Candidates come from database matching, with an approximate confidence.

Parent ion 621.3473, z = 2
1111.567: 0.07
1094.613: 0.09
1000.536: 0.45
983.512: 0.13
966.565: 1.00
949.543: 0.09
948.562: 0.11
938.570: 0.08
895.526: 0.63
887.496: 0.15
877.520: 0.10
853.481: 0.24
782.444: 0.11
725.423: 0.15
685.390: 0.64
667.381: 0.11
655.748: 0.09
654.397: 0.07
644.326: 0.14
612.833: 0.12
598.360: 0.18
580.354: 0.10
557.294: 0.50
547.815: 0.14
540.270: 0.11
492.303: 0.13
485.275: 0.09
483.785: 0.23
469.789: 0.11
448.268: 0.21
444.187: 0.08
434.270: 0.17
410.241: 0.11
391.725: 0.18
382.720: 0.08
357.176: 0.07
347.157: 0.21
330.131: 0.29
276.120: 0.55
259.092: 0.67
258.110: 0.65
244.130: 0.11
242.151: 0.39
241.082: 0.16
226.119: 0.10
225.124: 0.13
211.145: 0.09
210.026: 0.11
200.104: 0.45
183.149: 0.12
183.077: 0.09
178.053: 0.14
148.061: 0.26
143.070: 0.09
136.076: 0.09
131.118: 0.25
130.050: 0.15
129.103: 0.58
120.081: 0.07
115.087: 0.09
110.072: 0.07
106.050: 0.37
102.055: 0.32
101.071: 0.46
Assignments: b9 = 966.565; y2-NH3 = 259.092; y2-H2O = 258.110; b6 = 685.390; b8 = 895.526; y2 = 276.120; y5 = 557.294; immonium Q = 101.071; y9 = 1000.536; AQ internal = 200.104; b2 = 242.151; immonium E = 102.055; y3-NH3 = 330.131; y1 = 148.061; b9++ = 483.785; y3 = 347.157; b8++ = 448.268; b7++ = 391.725; b5 = 598.360; y1-H2O = 130.050; y6 = 644.326; b10++ = 547.815; b2-NH3 = 225.124; y9-NH3 = 983.512; PL-CO internal = 183.149; prec-NH3++ = 612.833; b7 = 782.444; DK internal = 244.130; b9-H2O = 948.562; PLAQ internal = 410.241; y5-NH3 = 540.270; b6-H2O = 667.381; b8-H2O = 877.520; b10 = 1094.613; PL internal = 211.145; b4 = 485.275; b9-NH3 = 949.543; b7-H2O++ = 382.720; a9 = 938.570; y10-NH3 = 1111.567; b3 = 357.176
Possible peptides:
#1 LQDKLSPLAQE (fairly confident, 90%)
PTMs: none; Theoretical neutral mass: 1240.6663 Da; Bonds covered: 9 of 10; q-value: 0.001; Species: Bos taurus; Order not fixed by the main ion series: L1-Q2

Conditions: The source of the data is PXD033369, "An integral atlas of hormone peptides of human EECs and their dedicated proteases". The sample was sourced from Homo sapiens. Experimental condition: genotype: wild type. No protease digestion was performed before the peptides were measured. Spectra were acquired on Orbitrap Exploris 480.